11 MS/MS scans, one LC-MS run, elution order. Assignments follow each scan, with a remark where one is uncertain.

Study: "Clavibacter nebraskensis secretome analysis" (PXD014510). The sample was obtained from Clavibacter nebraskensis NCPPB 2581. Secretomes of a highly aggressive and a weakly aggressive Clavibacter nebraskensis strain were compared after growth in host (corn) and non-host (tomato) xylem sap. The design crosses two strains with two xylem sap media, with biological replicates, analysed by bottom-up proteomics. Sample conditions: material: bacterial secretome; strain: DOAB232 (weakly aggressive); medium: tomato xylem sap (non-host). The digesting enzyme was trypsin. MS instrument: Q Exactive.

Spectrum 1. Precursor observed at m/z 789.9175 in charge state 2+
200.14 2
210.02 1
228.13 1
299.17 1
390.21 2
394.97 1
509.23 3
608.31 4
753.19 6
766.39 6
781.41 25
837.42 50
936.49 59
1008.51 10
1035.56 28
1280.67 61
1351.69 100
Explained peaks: {"y_14": 1351.69, "y_13": 1280.67, "y_9": 936.49, "y_8": 837.42, "y_10": 1035.56, "precursor-NH3²⁺": 781.41, "y_7": 766.39, "a_2": 200.14, "y_4": 390.21, "b_2": 228.13, "b_3": 299.17}
Proposed sequence: QVASGTVVAFTQSGAR
Confidence: probable
Modified residues: none
Explained intensity: 93%
Residues whose order the peaks leave open: Q1-V2, S4-T6, F10-Q12, S13-R16

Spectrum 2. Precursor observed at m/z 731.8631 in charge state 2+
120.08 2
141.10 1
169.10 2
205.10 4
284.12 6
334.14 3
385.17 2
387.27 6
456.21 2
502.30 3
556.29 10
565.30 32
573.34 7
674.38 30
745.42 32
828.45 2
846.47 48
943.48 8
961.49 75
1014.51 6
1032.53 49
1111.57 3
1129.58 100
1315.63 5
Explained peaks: {"y_11": 1129.58, "y_9": 961.49, "y_10": 1032.53, "y_8": 846.47, "y_11²⁺": 565.30, "y_7": 745.42, "y_6": 674.38, "y_11-H2O²⁺": 556.29, "y_9-H2O": 943.48, "y_5": 573.34, "int GEP": 284.12, "y_3": 387.27, "y_10-H2O": 1014.51, "b_2": 205.10, "y_11-H2O": 1111.57, "y_4": 502.30, "b_3": 334.14, "y_8-H2O": 828.45, "int PADTA": 456.21, "int PA": 169.10, "int PADT": 385.17, "F immonium": 120.08, "int PA-CO": 141.10}
Proposed sequence: FGEPADTATADLVR
Confidence: confident
Modified residues: none
Explained intensity: 99%
Residues whose order the peaks leave open: F1-G2, L12-R14

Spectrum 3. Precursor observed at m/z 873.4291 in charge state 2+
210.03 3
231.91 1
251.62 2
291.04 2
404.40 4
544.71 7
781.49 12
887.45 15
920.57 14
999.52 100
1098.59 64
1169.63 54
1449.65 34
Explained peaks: {"y_9": 999.52, "y_10": 1098.59, "y_11": 1169.63}
Proposed sequence: FDENAAVILNSNGEPR
Confidence: possible

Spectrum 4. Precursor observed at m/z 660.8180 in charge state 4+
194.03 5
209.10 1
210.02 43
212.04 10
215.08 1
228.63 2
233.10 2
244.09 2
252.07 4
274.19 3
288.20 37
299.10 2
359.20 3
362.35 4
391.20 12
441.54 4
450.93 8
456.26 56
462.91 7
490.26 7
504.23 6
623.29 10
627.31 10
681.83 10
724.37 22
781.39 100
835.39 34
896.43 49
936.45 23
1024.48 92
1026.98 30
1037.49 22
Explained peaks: {"y_7": 781.39, "y_9": 1024.48, "y_8": 896.43, "y_2": 288.20, "y_6": 724.37, "y_7²⁺": 391.20, "y_12-NH3²⁺": 681.83, "y_5": 627.31, "y_4": 490.26, "y_9-NH3²⁺": 504.23, "int DQ": 244.09, "int MT": 233.10, "int HA": 209.10, "int MT-H2O": 215.08}
Proposed sequence: GLMTTVHAYTADQNLQDGPHSDLR
Confidence: probable
Modified residues: none
Explained intensity: 57%
Residues whose order the peaks leave open: G1-L15, S21-D22, L23-R24

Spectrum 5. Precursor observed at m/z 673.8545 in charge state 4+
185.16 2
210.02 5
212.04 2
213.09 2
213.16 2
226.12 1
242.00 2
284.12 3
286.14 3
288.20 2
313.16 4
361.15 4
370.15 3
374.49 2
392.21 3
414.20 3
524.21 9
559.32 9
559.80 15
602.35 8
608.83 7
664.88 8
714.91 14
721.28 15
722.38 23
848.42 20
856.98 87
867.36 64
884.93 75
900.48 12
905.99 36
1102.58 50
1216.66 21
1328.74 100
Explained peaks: {"y_12": 1328.74, "y_16²⁺": 856.98, "b_9": 867.36, "y_10": 1102.58, "b_5": 524.21, "y_12²⁺": 664.88, "y_6": 602.35, "b_7-H2O²⁺": 361.15, "b_7²⁺": 370.15, "y_4": 392.21, "int IGD": 286.14, "int LV-CO": 185.16, "int LV": 213.16}
Proposed sequence: AHDEANTAGIGDLVLINETRPLSASK
Confidence: probable
Modified residues: none
Explained intensity: 56%
Residues whose order the peaks leave open: A1-A5, N6-T7, A8-G9, G11-V14, N17-R20, P21-L22, S23-K26

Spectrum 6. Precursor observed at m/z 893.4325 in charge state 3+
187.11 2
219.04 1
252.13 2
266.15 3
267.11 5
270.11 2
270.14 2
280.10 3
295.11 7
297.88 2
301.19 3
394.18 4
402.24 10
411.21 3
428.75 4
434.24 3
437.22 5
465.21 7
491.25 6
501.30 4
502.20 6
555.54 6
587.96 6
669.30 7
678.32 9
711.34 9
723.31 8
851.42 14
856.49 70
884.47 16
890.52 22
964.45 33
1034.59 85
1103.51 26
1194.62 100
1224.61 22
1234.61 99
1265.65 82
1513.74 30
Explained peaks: {"y_11": 1194.62, "y_10": 1034.59, "y_12": 1265.65, "b_9": 964.45, "y_4": 402.24, "b_4": 465.21, "b_2": 295.11, "a_2": 267.11, "a_4": 437.22, "b_3": 394.18, "y_5": 501.30, "y_3": 301.19, "int VS": 187.11}
Proposed sequence: MYVAVSSPEYSGAAAC(cam)GSYLLVTGPK
Confidence: probable
Modified residues: carbamidomethylation on C16
Explained intensity: 48%
Residues whose order the peaks leave open: M1-Y2, V5-E9, Y10-A14, G17-L21, G24-K26

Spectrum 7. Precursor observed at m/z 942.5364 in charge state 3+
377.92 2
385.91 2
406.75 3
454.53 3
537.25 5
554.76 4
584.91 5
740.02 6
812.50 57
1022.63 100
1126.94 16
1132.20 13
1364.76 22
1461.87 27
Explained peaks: {"y_10": 1022.63, "y_8": 812.50, "y_15": 1461.87, "b_15": 1364.76, "y_8²⁺": 406.75}
Proposed sequence: ASATTVTAIVGGHVVPVDGAPIPGGTVLLR
Confidence: possible

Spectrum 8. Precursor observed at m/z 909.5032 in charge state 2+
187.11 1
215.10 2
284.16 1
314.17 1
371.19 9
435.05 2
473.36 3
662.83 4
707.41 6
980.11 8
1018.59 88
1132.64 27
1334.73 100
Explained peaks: {"y_13": 1334.73, "y_10": 1018.59, "y_11": 1132.64, "b_4": 371.19, "y_7": 707.41, "b_2": 215.10, "a_2": 187.11, "b_3": 314.17}
Proposed sequence: DVVGITTNPTIFASALAK
Confidence: probable
Modified residues: none
Explained intensity: 93%
Residues whose order the peaks leave open: D1-V2, P9-I11, F12-K18

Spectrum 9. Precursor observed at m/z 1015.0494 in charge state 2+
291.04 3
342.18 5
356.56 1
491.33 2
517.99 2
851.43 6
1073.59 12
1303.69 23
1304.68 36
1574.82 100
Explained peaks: {"y_15": 1574.82, "y_12": 1303.69, "y_10": 1073.59, "b_3": 342.18}
Proposed sequence: VNQIGTLTETLDAVSLAQR
Confidence: possible

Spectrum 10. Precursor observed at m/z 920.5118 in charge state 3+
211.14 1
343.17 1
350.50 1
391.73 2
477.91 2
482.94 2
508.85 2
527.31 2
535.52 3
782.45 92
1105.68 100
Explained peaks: {"y_11": 1105.68, "y_8": 782.45, "y_8²⁺": 391.73, "int PI": 211.14}
Proposed sequence: LDVTDATPIITLGEGGTPLIPAPALSAR
Confidence: possible

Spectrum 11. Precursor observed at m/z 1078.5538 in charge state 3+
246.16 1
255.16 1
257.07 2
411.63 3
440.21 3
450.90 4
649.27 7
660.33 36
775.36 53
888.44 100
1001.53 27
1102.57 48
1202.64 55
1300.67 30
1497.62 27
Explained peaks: {"y_8": 888.44, "y_7": 775.36, "y_10": 1102.57, "y_6": 660.33, "y_9": 1001.53, "int PVQD": 440.21, "y_2": 246.16}
Proposed sequence: SYELSSLLVSNAPVQDTEVVTLIDGEEVAR
Confidence: possible